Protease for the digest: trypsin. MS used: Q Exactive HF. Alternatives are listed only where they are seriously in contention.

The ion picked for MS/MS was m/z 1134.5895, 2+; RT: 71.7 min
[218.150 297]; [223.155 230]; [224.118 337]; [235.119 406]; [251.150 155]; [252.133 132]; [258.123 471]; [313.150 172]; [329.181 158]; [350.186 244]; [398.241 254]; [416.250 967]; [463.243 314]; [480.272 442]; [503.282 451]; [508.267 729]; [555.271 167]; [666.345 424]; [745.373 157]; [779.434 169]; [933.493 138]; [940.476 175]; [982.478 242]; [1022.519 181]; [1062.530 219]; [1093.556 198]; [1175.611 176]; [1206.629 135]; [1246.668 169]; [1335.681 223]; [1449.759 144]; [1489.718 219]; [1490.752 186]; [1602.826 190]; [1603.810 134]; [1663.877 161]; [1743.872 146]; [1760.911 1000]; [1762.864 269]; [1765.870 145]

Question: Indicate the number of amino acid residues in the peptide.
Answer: Length: 20 residues.

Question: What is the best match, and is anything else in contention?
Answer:
1. WAIHPSQIELANEIYSPTAK - near certain, 99%

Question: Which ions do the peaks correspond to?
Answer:
218.150,y2
416.250,y4
503.282,y5
666.345,y6
779.434,y7
1022.519,y9
1093.556,y10
1206.629,y11
1335.681,y12
1663.877,y15
1760.911,y16
258.123,b2
508.267,b4
933.493,b8
1062.530,b9
1175.611,b10
1246.668,b11
1489.718,b13
745.373,b13(2+)
1602.826,b14
1765.870,b15
398.241,y4-18
1743.872,y16-17
940.476,y17-18(2+)
480.272,a4
223.155,internal IH-28
235.119,internal HP
251.150,internal IH
313.150,internal PSQ
329.181,internal SQI